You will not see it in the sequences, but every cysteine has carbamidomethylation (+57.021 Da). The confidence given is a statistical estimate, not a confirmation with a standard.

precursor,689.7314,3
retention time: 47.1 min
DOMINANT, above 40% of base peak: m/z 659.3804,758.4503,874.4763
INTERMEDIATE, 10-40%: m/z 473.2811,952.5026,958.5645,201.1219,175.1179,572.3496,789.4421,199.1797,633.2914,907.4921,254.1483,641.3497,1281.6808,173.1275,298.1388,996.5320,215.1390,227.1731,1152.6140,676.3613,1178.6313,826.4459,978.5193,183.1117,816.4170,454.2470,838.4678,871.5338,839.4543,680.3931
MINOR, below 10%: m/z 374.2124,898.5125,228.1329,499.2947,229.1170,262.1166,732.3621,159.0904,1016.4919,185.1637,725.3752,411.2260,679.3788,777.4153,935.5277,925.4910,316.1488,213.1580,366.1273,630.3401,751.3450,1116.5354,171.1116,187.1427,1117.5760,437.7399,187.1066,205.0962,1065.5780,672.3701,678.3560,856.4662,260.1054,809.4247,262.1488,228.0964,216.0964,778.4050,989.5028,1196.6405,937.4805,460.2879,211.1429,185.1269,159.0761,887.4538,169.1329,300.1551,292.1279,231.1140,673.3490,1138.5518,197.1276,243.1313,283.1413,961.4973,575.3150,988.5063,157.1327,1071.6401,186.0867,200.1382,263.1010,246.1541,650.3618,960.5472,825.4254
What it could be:
1. LSAPPTLTGSAISLVSVVQAR | 0.99
Mods: none
Monoisotopic mass: 2066.1736 Da
Share of listed intensity explained: 49%
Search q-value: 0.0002
Precursor neutral mass: 2066.172 Da
Order not shown by the fragments: L1-S2, P4-L7, T8-G9
Assigned peaks:
internal-AI-CO	157.13
internal-SA	159.08
a(2)	173.13
y(1)	175.12
b(2)-H2O	183.11
internal-AI	185.13
internal-LV-CO	185.16
internal-VS	187.11
internal-TL-CO	187.14
internal-TL-H2O	197.13
internal-VQ-CO	200.14
b(2)	201.12
internal-LV	213.16
internal-TL	215.14
internal-GSA	216.10
internal-VQ	228.13
y(2)	246.15
b(3)-H2O	254.15
y(3)	374.21
y(4)	473.28
y(5)	572.35
y(6)	659.38
b(7)	680.39
y(7)	758.45
b(9)	838.47
y(8)	871.53
y(18)²⁺	898.51
b(10)-H2O	907.49
b(10)	925.49
y(9)	958.56
b(11)-H2O	978.52
b(11)	996.53
y(10)	1071.64
b(13)-H2O	1178.63
b(13)	1196.64

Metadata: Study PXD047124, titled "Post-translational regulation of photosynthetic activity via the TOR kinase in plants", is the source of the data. Organism: Nicotiana benthamiana. Experimental condition: material: leaf; treatment: biotin labelling; time: 30 min; extract: streptavidin enrichment of biotinylated proteins. Digestion protease: trypsin. Fragmentation: HCD; instrument: Q Exactive.